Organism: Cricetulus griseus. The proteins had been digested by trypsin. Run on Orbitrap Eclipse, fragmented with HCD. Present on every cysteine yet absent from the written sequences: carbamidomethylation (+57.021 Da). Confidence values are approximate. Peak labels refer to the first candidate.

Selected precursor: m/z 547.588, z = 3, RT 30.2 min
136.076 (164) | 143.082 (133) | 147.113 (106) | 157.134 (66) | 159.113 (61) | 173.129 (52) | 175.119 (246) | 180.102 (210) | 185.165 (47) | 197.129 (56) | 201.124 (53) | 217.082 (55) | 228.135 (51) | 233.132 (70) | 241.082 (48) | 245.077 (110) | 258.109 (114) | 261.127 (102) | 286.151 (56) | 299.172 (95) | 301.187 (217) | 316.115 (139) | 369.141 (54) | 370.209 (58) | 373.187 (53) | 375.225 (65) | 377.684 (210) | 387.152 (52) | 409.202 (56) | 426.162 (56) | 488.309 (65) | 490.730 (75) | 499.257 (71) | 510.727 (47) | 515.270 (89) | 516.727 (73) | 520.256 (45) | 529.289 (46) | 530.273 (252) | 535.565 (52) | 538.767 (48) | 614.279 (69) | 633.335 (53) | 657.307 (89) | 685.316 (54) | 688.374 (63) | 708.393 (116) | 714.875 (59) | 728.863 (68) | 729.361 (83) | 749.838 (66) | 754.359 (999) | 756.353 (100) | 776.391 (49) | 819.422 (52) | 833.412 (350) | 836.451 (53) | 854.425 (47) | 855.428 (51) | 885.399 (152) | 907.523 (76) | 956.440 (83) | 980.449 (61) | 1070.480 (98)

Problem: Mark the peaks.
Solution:
175.119: y1+
657.307: y6+
754.359: y7+
377.684: y7++
885.399: y8+
956.440: y9+
1070.480: y10+
749.838: y14++
143.082: b2+
258.109: b3+
387.152: b4+
685.316: b7+
756.353: b8+
369.141: b4-H2O+
299.172: internal-ALN
316.115: internal-ADE
370.209: internal-ALNA

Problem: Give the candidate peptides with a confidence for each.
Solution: AADEALNAMPSNGSHR - confident, 99%

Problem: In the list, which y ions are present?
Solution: y1, y6, y7, y8, y9, y10 and y14.

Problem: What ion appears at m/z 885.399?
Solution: m/z 885.399 is identified as y8+, representing the last 8 residues (MPSNGSHR), charge 1+.

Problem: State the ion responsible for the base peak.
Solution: That peak, m/z 754.359, is y7+: the last 7 residues (PSNGSHR), charge 1+.